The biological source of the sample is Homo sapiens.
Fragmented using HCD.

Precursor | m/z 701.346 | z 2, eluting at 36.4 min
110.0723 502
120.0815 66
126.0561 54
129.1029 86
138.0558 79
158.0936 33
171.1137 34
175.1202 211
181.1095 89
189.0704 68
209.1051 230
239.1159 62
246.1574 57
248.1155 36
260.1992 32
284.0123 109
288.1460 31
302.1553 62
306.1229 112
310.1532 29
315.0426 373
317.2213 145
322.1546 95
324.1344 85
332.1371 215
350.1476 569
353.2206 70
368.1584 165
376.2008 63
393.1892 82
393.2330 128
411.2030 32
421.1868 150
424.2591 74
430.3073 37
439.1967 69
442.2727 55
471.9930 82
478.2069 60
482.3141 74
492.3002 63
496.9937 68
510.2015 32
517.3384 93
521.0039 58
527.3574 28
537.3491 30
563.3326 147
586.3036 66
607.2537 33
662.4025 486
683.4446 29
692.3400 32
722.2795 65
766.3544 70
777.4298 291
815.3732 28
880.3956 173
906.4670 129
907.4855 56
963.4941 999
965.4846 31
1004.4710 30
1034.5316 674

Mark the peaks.
175.12 → y1
246.16 → y2
492.30 → y4
563.33 → y5
662.40 → y6
777.43 → y7
906.47 → y8
963.49 → y9
1034.53 → y10
586.30 → y11²⁺
368.16 → b3
439.20 → b4
158.09 → y1-NH3
376.20 → y3-NH3
350.15 → b3-H2O
421.19 → b4-H2O
478.21 → b5-H2O
607.25 → b6-H2O
722.28 → b7-H2O
411.20 → a4
692.34 → parent-H2O²⁺
171.11 → VA internal
181.11 → HA-CO internal
209.11 → HA internal
239.12 → TH internal
310.15 → THA internal
110.07 → H immonium
120.08 → F immonium

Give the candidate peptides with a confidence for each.
ETHAGEDVAVFAR (confidence 0.99)

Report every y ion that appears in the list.
y1, y2, y4, y5, y6, y7, y8, y9, y10 and y11.